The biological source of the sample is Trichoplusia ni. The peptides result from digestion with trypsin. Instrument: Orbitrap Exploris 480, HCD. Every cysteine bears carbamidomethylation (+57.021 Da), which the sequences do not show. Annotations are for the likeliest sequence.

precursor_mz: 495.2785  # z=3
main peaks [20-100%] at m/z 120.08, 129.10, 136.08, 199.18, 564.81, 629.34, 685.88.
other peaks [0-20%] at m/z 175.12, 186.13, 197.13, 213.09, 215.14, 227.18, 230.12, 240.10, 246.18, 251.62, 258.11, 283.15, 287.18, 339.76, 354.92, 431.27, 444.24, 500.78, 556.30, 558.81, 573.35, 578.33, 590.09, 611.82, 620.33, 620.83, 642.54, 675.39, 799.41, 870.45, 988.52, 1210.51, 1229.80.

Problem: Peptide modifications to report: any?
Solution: No.

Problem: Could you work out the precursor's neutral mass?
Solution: The expression (m/z − 1.00728) × 3 evaluates to 1482.814 Da.

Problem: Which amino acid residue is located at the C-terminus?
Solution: Arginine (R).

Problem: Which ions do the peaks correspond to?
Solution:
mz,ion
175.12,y1 +R
573.35,y4 +RLE
287.18,y4^2+
444.24,y7^2+ +AQD
500.78,y8^2+ +I
564.81,y9^2+ +Q
629.34,y10^2+ +E
685.88,y11^2+ +L
227.18,b2 +IL
799.41,y6-NH3
870.45,y7-NH3
556.30,y9-NH3^2+
620.33,y10-H2O^2+
199.18,a2
230.12,internal EQ-CO
240.10,internal EQ-H2O
258.11,internal EQ
620.83,y10-H2O^2+ isotope

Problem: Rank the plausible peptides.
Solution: ILEQIAQDRLER
Probability: 99%

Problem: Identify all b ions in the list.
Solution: b2.

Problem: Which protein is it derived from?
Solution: UBX domain-containing protein 4 (LOC113504322, A0A7E5WNQ9), residues 322 to 333.